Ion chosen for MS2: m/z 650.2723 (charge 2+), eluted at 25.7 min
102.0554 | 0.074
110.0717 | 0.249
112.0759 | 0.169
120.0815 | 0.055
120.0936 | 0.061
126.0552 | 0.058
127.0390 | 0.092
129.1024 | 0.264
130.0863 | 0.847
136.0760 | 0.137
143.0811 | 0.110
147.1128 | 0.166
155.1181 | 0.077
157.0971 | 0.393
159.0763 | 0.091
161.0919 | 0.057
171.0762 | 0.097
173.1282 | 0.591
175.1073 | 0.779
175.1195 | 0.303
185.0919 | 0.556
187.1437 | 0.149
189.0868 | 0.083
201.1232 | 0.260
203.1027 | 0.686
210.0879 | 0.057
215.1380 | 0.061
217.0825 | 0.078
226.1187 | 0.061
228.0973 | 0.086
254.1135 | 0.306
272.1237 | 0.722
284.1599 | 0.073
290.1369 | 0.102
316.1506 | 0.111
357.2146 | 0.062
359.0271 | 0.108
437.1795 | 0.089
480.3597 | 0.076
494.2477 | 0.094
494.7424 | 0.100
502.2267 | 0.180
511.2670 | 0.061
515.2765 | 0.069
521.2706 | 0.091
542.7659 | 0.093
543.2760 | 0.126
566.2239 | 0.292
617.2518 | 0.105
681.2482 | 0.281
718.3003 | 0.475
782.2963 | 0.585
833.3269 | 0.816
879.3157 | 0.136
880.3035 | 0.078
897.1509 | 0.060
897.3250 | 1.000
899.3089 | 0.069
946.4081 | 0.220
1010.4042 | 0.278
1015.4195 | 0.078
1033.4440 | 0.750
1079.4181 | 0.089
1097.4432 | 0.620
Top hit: TTSLDTDEM[Oxidation]DR
Confidence in the match: 0.99
Mods: oxidation on M9
Molecular formula: C49H82N14O25S
Calculated mass: 1298.5296 Da
Error: +0.3 ppm
Bonds covered: 9 of 10
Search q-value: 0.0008
Source protein: Caper, isoform A (Caper, Q9VM49)
Neutral mass: 1298.530 Da
Specificity: one end was not made by the enzyme
Residues the ladder does not order: none
Interpreted peaks: 897.3250 [y7], 833.3269 [y7-CH4SO], 175.1073 [a2], 1033.4440 [y9-CH4SO], 272.1237 [b3-H2O], 203.1027 [b2], 1097.4432 [y9], 173.1282 [internal SL-CO], 782.2963 [y6], 185.0919 [b2-H2O], 718.3003 [y6-CH4SO], 175.1195 [y1], 566.2239 [y4], 681.2482 [y5], 1010.4042 [b9], 201.1232 [internal SL], 946.4081 [y8-CH4SO], 502.2267 [y4-CH4SO], 879.3157 [y7-H2O], 316.1506 [internal SLD], 617.2518 [y5-CH4SO], 290.1369 [b3], 171.0762 [internal TS-H2O], 437.1795 [y3], 1079.4181 [y9-H2O], 189.0868 [internal TS], 217.0825 [internal DT], 880.3035 [y7-NH3], 102.0554 [imm(E)], 161.0919 [internal TS-CO]

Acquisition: The biological material was derived from Drosophila melanogaster. Proteolysis: trypsin. MS/MS on Q Exactive, fragmentation by HCD.